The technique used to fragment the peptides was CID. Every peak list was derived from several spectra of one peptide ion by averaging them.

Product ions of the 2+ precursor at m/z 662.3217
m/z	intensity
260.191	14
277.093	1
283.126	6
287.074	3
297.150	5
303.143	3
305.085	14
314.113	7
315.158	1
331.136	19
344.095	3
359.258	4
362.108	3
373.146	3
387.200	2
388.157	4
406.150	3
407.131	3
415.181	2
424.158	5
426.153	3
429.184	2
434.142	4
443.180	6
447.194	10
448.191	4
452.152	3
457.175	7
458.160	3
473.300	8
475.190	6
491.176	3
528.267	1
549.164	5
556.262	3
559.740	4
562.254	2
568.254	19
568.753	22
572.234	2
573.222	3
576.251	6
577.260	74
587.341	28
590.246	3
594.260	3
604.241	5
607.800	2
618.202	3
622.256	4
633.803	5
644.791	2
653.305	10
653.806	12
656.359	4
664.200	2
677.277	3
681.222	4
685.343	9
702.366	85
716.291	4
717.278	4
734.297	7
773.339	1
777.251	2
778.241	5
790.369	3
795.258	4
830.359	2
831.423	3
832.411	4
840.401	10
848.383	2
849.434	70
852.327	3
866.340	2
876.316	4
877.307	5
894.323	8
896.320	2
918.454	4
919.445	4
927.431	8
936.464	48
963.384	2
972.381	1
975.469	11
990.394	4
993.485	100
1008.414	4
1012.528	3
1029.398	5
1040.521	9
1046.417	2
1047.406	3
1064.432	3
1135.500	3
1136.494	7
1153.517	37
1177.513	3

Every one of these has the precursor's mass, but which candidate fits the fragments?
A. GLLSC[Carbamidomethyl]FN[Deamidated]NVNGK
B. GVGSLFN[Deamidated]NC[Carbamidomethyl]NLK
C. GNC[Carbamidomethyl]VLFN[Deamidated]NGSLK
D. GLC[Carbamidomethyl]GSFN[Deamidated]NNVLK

(D)

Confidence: 95%
Explained peaks: 260.19: y2, 287.07: internal C[Carbamidomethyl]GS-18, 303.14: a3, 305.09: internal C[Carbamidomethyl]GS, 331.14: b3, 359.26: y3, 388.16: b4, 443.18: internal N[Deamidated]NNV, 447.19: a5, 448.19: a5 13C, 452.15: internal C[Carbamidomethyl]GSF, 457.18: b5-18, 473.30: y4, 475.19: b5, 491.18: internal FN[Deamidated]NN, 568.25: y10-18(2+), 568.75: y10-17(2+), 577.26: y10(2+), 587.34: y5, 594.26: a6, 604.24: b6-18, 622.26: b6, 633.80: y11(2+), 653.31: precursor-18(2+), 653.81: precursor-18(2+) 13C, 685.34: y6-17, 702.37: y6, 832.41: y7-17, 849.43: y7, 918.45: y8-18, 919.45: y8-17, 936.46: y8, 975.47: y9-18, 993.49: y9, 1046.42: b10-18, 1047.41: b10-17, 1064.43: b10, 1135.50: y10-18, 1136.49: y10-17, 1153.52: y10, 1177.51: b11